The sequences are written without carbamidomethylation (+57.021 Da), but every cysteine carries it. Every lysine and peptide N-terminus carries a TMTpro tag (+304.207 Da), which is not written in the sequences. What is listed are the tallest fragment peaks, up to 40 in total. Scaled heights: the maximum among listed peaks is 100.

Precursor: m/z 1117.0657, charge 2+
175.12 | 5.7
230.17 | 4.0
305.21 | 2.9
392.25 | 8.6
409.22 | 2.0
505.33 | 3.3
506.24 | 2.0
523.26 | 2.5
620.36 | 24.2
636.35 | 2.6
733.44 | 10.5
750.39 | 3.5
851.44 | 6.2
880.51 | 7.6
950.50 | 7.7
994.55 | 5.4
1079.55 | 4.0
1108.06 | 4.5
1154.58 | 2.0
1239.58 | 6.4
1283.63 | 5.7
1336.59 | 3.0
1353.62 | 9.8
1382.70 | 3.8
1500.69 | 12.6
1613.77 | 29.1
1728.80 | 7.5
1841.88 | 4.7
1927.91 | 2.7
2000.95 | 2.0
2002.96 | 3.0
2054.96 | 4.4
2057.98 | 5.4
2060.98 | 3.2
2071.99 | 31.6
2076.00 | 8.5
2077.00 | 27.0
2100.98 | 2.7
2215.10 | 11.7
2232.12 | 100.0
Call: SLDLFNCEVTNLNAYR, probability 0.99
Modifications: only the fixed ones
Elemental formula: C91[13C]7H154N24[15N]2O31S
Calculated mass: 2232.1170 Da
Precursor mass error: -0.0 ppm
Matched intensity: 48%
Bond coverage: 14 of 15
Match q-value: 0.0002
Source protein: Acidic leucine-rich nuclear phosphoprotein 32 family member A (Anp32a, P49911)
Position in protein: 117-132
Organism: Rattus norvegicus
Observed mass: 2232.117 Da
Order taken from the database: A14-Y15
Ion assignments:
175.12 | 5.7 [y1]
230.17 | 4.0 [unknown]
305.21 | 2.9 [whole tag]
392.25 | 8.6 [b1]
409.22 | 2.0 [y3]
505.33 | 3.3 [b2]
506.24 | 2.0 [y4-NH3]
523.26 | 2.5 [y4]
620.36 | 24.2 [b3]
636.35 | 2.6 [y5]
733.44 | 10.5 [b4]
750.39 | 3.5 [y6]
851.44 | 6.2 [y7]
880.51 | 7.6 [b5]
950.50 | 7.7 [y8]
994.55 | 5.4 [b6]
1079.55 | 4.0 [y9]
1108.06 | 4.5 [precursor-H2O²⁺]
1154.58 | 2.0 [b7]
1239.58 | 6.4 [y10]
1283.63 | 5.7 [b8]
1336.59 | 3.0 [y11-NH3]
1353.62 | 9.8 [y11]
1382.70 | 3.8 [b9]
1500.69 | 12.6 [y12]
1613.77 | 29.1 [y13]
1728.80 | 7.5 [y14]
1841.88 | 4.7 [y15]
1927.91 | 2.7 [unknown]
2000.95 | 2.0 [unknown]
2002.96 | 3.0 [unknown]
2054.96 | 4.4 [unknown]
2057.98 | 5.4 [unknown]
2060.98 | 3.2 [unknown]
2071.99 | 31.6 [unknown]
2076.00 | 8.5 [unknown]
2077.00 | 27.0 [unknown]
2100.98 | 2.7 [unknown]
2215.10 | 11.7 [unknown]
2232.12 | 100.0 [unknown]

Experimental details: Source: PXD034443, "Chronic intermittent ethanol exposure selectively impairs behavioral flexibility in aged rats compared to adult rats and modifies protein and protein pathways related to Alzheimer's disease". Sampled organism(s): Rattus norvegicus. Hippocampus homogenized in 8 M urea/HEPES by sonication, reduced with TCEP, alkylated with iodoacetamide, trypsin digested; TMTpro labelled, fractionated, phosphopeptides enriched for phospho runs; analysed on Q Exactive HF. Sample conditions: material: hippocampus; time: young adult (8 weeks old at start); tmt mix: ethanol gavage and water gavage rats; fraction: 6. The digesting enzyme was trypsin. The instrument used was Q Exactive HF.